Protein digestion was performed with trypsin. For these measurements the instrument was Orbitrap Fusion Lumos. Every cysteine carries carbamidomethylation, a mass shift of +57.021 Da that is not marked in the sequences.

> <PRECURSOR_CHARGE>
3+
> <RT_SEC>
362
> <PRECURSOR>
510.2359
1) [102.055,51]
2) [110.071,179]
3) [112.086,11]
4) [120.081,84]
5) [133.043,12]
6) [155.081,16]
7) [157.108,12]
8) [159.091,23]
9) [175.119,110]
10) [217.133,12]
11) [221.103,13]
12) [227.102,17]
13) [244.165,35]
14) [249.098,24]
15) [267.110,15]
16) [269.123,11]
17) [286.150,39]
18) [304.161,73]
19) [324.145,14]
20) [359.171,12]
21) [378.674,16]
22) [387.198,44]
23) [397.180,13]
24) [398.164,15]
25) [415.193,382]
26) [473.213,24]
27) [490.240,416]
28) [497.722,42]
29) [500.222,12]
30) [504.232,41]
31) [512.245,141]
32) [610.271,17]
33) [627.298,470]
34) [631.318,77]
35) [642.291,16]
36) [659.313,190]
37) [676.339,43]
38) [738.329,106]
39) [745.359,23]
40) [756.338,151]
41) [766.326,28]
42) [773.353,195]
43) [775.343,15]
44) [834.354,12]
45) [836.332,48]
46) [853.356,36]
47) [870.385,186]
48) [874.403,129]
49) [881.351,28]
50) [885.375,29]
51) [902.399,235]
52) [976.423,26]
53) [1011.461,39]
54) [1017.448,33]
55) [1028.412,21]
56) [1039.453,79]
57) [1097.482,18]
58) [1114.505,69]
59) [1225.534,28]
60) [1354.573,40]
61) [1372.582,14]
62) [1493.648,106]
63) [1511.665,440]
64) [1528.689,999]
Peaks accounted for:
- y(1), 175.119
- y(2), 304.161
- y(3), 490.240
- y(4), 627.298
- y(5), 756.338
- y(5)²⁺, 378.674
- y(6), 870.385
- y(7), 1017.448
- y(8), 1114.505
- y(10), 1372.582
- b(2), 286.150
- b(3), 415.193
- b(4), 512.245
- b(5), 659.313
- b(6), 773.353
- b(7), 902.399
- b(8), 1039.453
- b(9), 1225.534
- b(10), 1354.573
- y(1)-H2O, 157.108
- y(3)-NH3, 473.213
- y(4)-NH3, 610.271
- y(5)-H2O, 738.329
- y(6)-NH3, 853.356
- y(7)-H2O²⁺, 500.222
- y(8)-NH3, 1097.482
- b(2)-NH3, 269.123
- b(3)-H2O, 397.180
- b(3)-NH3, 398.164
- b(5)-NH3, 642.291
- b(7)-NH3, 885.375
- a(3), 387.198
- a(5), 631.318
- a(6), 745.359
- a(7), 874.403
- a(8), 1011.461
- precursor-H2O³⁺, 504.232
- precursor, 1528.689
- internal EP, 227.102
- internal EH-H2O, 249.098
- internal EH, 267.110
- internal HW, 324.145
- internal PFN, 359.171
- imm. E, 102.055
- imm. H, 110.071
- imm. R-NH3, 112.086
- imm. F, 120.081
- imm. W, 159.091
Best match: REEPFNEHWER, 99%
Modified residues: none
Elemental formula: C67H93N21O21
Bond coverage: 10 of 10
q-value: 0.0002
Residues the ladder does not order: none